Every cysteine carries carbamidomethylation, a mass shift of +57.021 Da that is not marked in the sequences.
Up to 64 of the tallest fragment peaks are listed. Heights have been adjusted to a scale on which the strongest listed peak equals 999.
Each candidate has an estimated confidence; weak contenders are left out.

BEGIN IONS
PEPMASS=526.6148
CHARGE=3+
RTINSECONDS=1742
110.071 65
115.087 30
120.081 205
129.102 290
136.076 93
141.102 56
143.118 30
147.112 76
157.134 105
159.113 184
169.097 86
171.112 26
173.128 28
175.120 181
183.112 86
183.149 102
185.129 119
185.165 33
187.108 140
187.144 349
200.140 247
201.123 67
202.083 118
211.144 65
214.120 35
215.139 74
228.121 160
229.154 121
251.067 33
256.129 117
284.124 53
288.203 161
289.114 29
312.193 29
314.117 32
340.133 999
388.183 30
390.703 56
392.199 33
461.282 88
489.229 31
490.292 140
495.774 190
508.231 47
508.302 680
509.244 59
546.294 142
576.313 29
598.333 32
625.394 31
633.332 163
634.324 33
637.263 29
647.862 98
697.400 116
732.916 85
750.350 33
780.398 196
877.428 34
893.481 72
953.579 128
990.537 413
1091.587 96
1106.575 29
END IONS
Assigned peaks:
| m/z | ion |
|---|---|
| 120.081 | immonium F |
| 159.113 | a2 |
| 169.097 | b2-H2O |
| 175.120 | y1 |
| 187.108 | b2 |
| 256.129 | b3-H2O |
| 289.114 | internal SSN |
| 312.193 | internal TPL |
| 388.183 | b4 |
| 390.703 | y7^2+ |
| 461.282 | y4 |
| 495.774 | y9^2+ |
| 546.294 | y10^2+ |
| 576.313 | y5 |
| 633.332 | y6 |
| 780.398 | y7 |
| 893.481 | y8 |
| 990.537 | y9 |
| 1091.587 | y10 |
Candidate peptides:
1) VSSNVTPLFGDASKR [confident, 99%]
Mods: none
Mass error: +1.0 ppm
Intensity explained: 32%
Bond coverage: 10 of 14
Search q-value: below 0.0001
Protein: Lipoprotein (MXAN_3698, Q1D638)
Position in protein: 50-64
Neutral mass: 1576.823 Da

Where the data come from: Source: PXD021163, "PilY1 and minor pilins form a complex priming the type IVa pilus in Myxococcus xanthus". Derived from Myxococcus xanthus DK 1622. Conditions of this sample: strain: DK1622 derivative. The protease used was trypsin. MS/MS acquired on Q Exactive.